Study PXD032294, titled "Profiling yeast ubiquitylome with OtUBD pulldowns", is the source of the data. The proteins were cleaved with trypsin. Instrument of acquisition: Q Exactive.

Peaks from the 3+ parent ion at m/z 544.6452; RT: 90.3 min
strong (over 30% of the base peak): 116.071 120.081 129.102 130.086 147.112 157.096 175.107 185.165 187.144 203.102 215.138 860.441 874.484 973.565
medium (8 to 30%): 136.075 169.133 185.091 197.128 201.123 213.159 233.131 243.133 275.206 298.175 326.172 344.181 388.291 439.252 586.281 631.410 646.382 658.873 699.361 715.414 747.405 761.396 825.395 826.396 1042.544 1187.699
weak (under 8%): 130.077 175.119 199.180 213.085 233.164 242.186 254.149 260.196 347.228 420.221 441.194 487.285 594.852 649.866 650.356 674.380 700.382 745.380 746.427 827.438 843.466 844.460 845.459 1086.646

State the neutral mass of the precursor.
By the relation M = (m/z − 1.00728) × 3, M is 1630.914 Da.

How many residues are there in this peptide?
14 residues.

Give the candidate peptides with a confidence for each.
TTLETILNDKDIKK [99%]

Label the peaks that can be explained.
mz,ion
129.10,y_1-H2O
130.09,y_1-NH3
147.11,y_1
175.11,a_2
185.09,b_2-H2O
203.10,b_2
275.21,y_2
298.18,b_3-H2O
326.17,int TLE-H2O
344.18,int TLE
388.29,y_3
487.29,y_8^2
631.41,y_5
649.87,y_11-H2O^2
650.36,y_11-NH3^2
658.87,y_11^2
715.41,y_12^2
973.57,y_8
1086.65,y_9
1187.70,y_10

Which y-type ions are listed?
y1, y2, y3, y5, y8, y9, y10, y11 and y12.

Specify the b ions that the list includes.
b2.

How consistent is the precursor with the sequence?
With a calculated m/z of 544.6453, the error comes to -0.2 ppm.